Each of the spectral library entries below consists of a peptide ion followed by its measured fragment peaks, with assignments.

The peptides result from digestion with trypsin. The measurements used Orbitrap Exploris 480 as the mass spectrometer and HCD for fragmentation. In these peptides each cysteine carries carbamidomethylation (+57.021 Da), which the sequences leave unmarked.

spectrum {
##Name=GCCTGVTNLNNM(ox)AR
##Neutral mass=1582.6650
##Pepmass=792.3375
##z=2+
mz  Intensity  ion
127.050  0.03
133.043  0.35  immonium C(cam)
171.076  0.06
175.118  0.10  y1
178.064  0.04
190.064  0.08  a2
196.071  0.08
201.033  0.12
218.059  0.37  b2
234.090  0.05  int CT-CO
235.085  0.08
246.156  0.06  y2
262.085  0.11  int CT
275.080  0.03
287.080  0.30
301.097  0.04  int CTG-H2O
319.105  0.10  int CTG
321.068  0.03  int CC
336.133  0.03
370.117  0.07
378.088  0.10  b3
388.128  0.16
390.180  0.06
393.191  0.06  y3
410.113  0.03
418.174  0.08  int CTGV
427.137  0.04
443.235  0.04  y4-CH4SO
445.149  0.05
479.135  0.04  b4
492.221  0.05
498.210  0.03
507.233  0.11  y4
518.148  0.03  b5-H2O
519.223  0.03
526.207  0.08
533.185  0.03
536.159  0.05  b5
544.216  0.03
557.277  0.14  y5-CH4SO
607.232  0.06  a6
617.215  0.06  b6-H2O
621.275  0.34  y5
635.227  0.04  b6
670.362  0.10  y6-CH4SO
683.812  0.04  y12²⁺
734.360  0.21  y6
784.405  0.20  y7-CH4SO
848.402  0.35  y7
868.427  0.03
885.451  0.59  y8-CH4SO
932.425  0.07  y8-NH3
949.450  1.00  y8
984.520  0.14  y9-CH4SO
1041.540  0.38  y10-CH4SO
1048.517  0.17  y9
1088.520  0.06  y10-NH3
1105.538  0.54  y10
1142.586  0.28  y11-CH4SO
1206.587  0.34  y11
1257.596  0.03
1285.608  0.03
1302.621  0.11  y12-CH4SO
1366.622  0.14  y12
}
Confidence: 0.99

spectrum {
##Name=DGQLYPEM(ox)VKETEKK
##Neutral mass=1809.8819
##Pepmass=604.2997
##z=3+
mz  Intensity  ion
110.071  0.19
120.081  0.08
129.066  0.05
129.102  0.32  y1-H2O
130.086  0.08  y1-NH3
136.062  0.08
136.075  0.29  immonium Y
145.060  0.07  a2
147.112  0.18  y1
155.081  0.06
159.112  0.05
172.071  0.08
173.055  0.16  b2
175.119  0.13
185.092  0.04
186.087  0.06
190.082  0.18
197.128  0.04
200.102  0.05
201.086  0.08
203.102  0.18
218.113  0.05
227.102  0.06
231.111  0.06
239.115  0.05
240.098  0.08
249.089  0.06
249.160  0.11
259.108  0.04
260.124  0.04
275.207  0.09  y2
276.135  0.04
283.103  0.11  b3-H2O
301.114  0.30  b3
307.993  0.13
311.135  0.05
312.119  0.08
329.146  0.07
339.166  0.05
357.176  1.00
387.166  0.18
403.164  0.06
414.200  0.05  b4
434.234  0.06
470.782  0.06
535.282  0.06
544.766  0.05
569.301  0.05
577.313  0.05
583.286  0.05
585.821  0.20  y10-CH4SO²⁺
595.304  0.04
608.814  0.04  y10-H2O²⁺
609.317  0.05  y10-H2O²⁺+i
617.820  0.60  y10²⁺
634.337  0.04  y5
667.352  0.07  y11-CH4SO²⁺
667.855  0.08  y11-CH4SO²⁺+i
697.434  0.09
699.352  0.27  y11²⁺
755.892  0.07  y12²⁺
762.435  0.06  y6
792.395  0.04
1234.633  0.08  y10
}
Confidence: 0.99